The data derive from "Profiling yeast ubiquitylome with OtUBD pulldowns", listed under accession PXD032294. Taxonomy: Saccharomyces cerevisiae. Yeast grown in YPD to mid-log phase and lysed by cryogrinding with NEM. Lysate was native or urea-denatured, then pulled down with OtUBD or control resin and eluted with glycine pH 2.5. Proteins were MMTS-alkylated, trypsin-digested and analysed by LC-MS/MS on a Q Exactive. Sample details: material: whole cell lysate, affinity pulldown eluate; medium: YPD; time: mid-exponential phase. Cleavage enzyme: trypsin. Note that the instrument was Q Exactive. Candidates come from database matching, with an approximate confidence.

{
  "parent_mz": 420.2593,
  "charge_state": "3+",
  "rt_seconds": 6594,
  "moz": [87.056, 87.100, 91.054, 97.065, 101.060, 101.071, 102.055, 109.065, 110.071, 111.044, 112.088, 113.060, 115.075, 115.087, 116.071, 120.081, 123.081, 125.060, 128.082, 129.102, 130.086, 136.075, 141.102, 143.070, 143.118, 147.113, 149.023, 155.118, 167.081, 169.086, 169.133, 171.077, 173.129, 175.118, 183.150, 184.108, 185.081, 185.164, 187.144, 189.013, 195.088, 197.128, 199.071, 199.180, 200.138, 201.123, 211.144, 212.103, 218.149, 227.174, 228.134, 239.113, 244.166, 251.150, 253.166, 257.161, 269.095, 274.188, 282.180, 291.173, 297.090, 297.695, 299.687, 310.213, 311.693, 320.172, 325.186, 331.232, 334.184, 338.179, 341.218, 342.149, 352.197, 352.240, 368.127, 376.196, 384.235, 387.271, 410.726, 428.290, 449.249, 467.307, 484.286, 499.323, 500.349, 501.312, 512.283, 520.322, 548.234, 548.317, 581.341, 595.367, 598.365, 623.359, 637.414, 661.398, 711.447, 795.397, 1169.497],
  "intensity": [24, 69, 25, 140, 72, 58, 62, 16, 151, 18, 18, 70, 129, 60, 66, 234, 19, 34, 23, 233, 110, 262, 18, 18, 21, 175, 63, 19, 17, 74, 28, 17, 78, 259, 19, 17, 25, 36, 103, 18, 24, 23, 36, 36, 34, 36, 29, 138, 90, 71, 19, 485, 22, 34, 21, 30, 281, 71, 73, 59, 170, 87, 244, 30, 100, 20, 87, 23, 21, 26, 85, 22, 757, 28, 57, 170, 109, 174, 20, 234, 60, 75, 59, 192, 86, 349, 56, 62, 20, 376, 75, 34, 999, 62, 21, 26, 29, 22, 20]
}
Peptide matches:
1) THIPVLPNIVR (confident)
Modifications: none
Calculated mass: 1257.7557 Da
Explained intensity: 50%
Bonds covered: 9 of 10
Source protein: GPN-loop GTPase 3 (GPN3, Q06543)
Location: 113-123
Taxon: Saccharomyces cerevisiae
Measured neutral mass: 1257.756 Da
Ions assigned: immonium N = 87.06 | immonium H = 110.07 | immonium R-NH3 = 112.09 | int. PV-CO = 169.13 | y1 = 175.12 | int. IP-CO = 183.15 | int. PN-CO = 184.11 | int. PV = 197.13 | int. NI-CO = 200.14 | int. IP = 211.14 | int. PN = 212.10 | int. NI = 228.13 | b2 = 239.11 | int. HI = 251.15 | y2-NH3 = 257.16 | y2 = 274.19 | y5-NH3 2+ = 291.17 | y5 2+ = 299.69 | int. IPV = 310.21 | int. LPN = 325.19 | b3-H2O = 334.18 | b3 = 352.20 | y3 = 387.27 | b4 = 449.25 | y4-NH3 = 484.29 | y4 = 501.31 | a5 = 520.32 | b5 = 548.32 | y5-NH3 = 581.34 | y5 = 598.37 | b6 = 661.40 | y6 = 711.45